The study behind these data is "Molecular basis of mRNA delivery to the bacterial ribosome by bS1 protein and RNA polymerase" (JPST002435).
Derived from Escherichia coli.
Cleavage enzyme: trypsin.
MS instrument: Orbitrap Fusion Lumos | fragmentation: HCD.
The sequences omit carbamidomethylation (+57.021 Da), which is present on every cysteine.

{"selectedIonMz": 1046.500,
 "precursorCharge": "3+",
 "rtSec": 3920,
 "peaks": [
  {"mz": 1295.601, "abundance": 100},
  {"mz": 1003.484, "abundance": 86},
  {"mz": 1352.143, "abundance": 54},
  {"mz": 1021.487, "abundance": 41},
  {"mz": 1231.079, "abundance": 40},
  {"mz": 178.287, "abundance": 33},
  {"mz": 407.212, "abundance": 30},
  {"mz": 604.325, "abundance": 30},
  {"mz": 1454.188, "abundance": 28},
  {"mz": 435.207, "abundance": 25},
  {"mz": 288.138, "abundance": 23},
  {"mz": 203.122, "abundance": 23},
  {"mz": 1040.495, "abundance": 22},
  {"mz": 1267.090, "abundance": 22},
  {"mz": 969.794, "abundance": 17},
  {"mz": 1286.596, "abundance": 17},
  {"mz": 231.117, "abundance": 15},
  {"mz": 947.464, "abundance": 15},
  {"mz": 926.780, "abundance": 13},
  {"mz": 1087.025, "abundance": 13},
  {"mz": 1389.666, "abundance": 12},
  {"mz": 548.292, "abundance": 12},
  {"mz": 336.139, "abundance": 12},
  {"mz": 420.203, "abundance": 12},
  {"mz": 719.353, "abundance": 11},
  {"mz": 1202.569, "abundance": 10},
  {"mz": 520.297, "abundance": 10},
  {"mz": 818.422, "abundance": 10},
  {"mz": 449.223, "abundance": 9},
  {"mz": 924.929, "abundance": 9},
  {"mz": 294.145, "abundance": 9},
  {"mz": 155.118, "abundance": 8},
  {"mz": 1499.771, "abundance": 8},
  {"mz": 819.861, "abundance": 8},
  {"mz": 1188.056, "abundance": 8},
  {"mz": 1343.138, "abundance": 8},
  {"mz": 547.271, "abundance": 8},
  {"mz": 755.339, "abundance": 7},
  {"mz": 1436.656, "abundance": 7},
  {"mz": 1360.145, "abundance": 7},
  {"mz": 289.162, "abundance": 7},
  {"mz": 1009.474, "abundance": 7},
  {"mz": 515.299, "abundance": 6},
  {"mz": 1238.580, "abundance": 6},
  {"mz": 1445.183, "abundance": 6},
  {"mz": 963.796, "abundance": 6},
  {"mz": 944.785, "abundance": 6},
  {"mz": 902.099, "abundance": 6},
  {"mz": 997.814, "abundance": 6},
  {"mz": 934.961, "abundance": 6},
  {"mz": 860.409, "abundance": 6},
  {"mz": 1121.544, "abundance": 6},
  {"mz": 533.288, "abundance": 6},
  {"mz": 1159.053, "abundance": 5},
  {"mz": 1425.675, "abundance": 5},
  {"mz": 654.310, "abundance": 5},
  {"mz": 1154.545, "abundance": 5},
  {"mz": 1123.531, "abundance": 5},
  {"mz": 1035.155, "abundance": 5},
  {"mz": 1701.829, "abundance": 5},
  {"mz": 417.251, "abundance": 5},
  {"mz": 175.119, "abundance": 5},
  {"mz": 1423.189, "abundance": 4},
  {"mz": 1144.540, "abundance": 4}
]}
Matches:
1. YLQLCAEQNMQVCVPSTPAQ(+0.98)VYHMLR - 0.60
2. anything else - 0.40
Observed mass: 3136.478 Da
Peak annotations:
- 175.119: y1
- 719.353: y5
- 818.422: y6
- 860.409: b7-H2O
- 934.961: y16-H2O^2+
- 947.464: y7
- 1009.474: y17^2+
- 1040.495: prec-H2O^3+
- 1121.544: y19-H2O^2+
- 1286.596: y11-NH3
- 1360.145: b23^2+
- 1499.771: y13